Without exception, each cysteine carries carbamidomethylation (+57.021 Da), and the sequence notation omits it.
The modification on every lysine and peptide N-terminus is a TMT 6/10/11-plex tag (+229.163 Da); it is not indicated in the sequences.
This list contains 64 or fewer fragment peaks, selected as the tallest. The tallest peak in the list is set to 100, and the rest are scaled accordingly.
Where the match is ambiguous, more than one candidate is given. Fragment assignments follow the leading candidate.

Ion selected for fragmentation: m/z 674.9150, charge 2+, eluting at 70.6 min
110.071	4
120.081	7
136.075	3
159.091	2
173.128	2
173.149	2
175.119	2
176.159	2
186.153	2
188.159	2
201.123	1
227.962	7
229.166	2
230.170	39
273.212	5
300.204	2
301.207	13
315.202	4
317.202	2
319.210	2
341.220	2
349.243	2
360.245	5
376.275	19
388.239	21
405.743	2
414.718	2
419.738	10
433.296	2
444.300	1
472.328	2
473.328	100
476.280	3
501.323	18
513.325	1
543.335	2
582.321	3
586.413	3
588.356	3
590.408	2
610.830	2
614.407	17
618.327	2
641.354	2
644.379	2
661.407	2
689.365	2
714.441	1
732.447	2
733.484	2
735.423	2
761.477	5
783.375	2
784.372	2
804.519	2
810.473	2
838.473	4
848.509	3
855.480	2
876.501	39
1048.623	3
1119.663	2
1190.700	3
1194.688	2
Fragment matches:
ion	m/z
y1	376.275
y2	473.328
y3	588.356
y4	735.423
y5	848.509
y7	1048.623
b1	301.207
b2	388.239
b3	501.323
b4	614.407
b5	761.477
b6	876.501
a1	273.212
a2	360.245
a4	586.413
a5	733.484
int(SI-CO)	173.128
int(SI)	201.123
F immonium	120.081
cleaved tag	230.170
Best candidate: ASILFDPK - near certain, 99%
Mods: only the fixed ones | Formula: C58[13C]8H107N11[15N]2O16 | Calculated mass: 1347.8168 Da | Precursor mass error: -1.0 ppm | Bonds covered: 7 of 7 | Residues the ladder does not order: none

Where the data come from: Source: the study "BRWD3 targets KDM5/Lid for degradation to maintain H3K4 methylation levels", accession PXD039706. The sample comes from Drosophila melanogaster. Sample details: material: embryos; time: 18-24 h after egg laying; extract: anti-HA immunoprecipitation; mixed conditions: BRWD3-HA IP and Oregon-R control IP, 3 replicates each. Proteolytic enzyme: trypsin. Mass spectrometer Orbitrap Fusion, fragmentation HCD.